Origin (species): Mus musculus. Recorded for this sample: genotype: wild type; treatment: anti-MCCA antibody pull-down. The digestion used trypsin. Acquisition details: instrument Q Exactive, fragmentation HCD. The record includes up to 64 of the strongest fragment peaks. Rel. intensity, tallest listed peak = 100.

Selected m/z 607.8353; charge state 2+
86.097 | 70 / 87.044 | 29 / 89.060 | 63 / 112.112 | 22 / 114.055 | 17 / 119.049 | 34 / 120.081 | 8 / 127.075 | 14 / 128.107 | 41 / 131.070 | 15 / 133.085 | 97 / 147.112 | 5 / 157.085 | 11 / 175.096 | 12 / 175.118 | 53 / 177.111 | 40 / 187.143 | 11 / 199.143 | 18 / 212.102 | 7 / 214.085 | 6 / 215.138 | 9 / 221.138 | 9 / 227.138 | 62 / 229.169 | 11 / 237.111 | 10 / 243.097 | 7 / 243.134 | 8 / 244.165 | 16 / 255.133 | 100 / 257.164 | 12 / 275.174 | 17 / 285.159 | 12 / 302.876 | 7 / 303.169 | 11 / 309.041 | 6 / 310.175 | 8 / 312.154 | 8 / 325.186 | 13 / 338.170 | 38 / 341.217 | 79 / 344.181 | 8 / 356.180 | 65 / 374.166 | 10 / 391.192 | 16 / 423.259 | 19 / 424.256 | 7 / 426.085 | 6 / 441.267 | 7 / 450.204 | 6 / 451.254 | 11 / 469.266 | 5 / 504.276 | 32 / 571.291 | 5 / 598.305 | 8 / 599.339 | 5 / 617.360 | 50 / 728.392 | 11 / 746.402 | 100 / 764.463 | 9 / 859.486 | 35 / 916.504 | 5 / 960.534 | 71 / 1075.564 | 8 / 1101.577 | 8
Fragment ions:
- 86.10: imm(L/I)
- 112.11: a1
- 175.12: y1
- 187.14: int TI-CO
- 215.14: int TI
- 227.14: a2
- 243.13: int IE
- 255.13: b2
- 338.17: b3-H2O
- 344.18: int TIE
- 356.18: b3
- 374.17: y3-NH3
- 391.19: y3
- 441.27: a4
- 451.25: b4-H2O
- 469.27: b4
- 504.28: y4
- 598.31: b5
- 617.36: y5
- 728.39: y6-H2O
- 746.40: y6
- 859.49: y7
- 960.53: y8
- 1075.56: y9
Peptide: [Delta:H(2)C(2)]-IDTIEIITDR
Reliability: probable, 90%
Not ruled out: none
Modifications: an acetaldehyde adduct on the N-terminus
Calculated mass: 1213.6554 Da
Precursor mass error: +0.5 ppm
Share of listed intensity explained: 53%
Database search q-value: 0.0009
Protein: Heterogeneous nuclear ribonucleoproteins A2/B1 (Hnrnpa2b1, O88569)
Neutral mass: 1213.656 Da